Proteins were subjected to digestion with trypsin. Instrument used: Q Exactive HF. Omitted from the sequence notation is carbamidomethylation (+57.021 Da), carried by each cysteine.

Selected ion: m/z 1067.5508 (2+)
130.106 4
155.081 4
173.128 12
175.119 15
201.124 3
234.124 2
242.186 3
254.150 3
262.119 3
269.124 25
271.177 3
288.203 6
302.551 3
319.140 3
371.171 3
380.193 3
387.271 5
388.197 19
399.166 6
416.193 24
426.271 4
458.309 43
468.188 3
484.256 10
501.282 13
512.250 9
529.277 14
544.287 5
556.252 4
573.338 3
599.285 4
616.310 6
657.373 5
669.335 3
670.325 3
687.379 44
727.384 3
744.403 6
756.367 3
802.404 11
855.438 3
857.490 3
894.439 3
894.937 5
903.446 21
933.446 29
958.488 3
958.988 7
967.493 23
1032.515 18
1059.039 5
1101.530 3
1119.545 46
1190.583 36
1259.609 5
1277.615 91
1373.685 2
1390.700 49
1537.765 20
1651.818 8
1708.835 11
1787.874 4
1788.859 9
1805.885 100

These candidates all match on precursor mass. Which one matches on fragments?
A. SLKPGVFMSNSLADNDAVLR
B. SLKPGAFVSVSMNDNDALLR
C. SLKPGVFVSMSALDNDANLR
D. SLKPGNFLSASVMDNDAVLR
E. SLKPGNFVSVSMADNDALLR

Option D.

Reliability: very high, 99%
Fragment ions: 155.08: internal-PG, 173.13: a2, 175.12: y1, 201.12: b2, 234.12: internal-NF-CO, 242.19: internal-LK, 262.12: internal-NF, 269.12: internal-PGN, 271.18: y2-NH3, 288.20: y2, 319.14: internal-GNF, 387.27: y3, 416.19: internal-PGNF, 426.27: b4, 458.31: y4, 529.28: internal-PGNFL, 573.34: y5, 616.31: internal-PGNFLS, 687.38: y6, 727.38: b7-NH3, 744.40: b7, 802.40: y7, 857.49: b8, 894.44: y17-H2O++, 894.94: y17-NH3++, 903.45: y17++, 933.45: y8, 958.49: y18-H2O++, 958.99: y18-NH3++, 967.49: y18++, 1032.52: y9, 1059.04: parent-NH3++, 1101.53: y10-H2O, 1119.55: y10, 1190.58: y11, 1259.61: y12-H2O, 1277.62: y12, 1373.69: y13-NH3, 1390.70: y13, 1537.77: y14, 1651.82: y15, 1708.84: y16, 1787.87: y17-H2O, 1788.86: y17-NH3, 1805.89: y17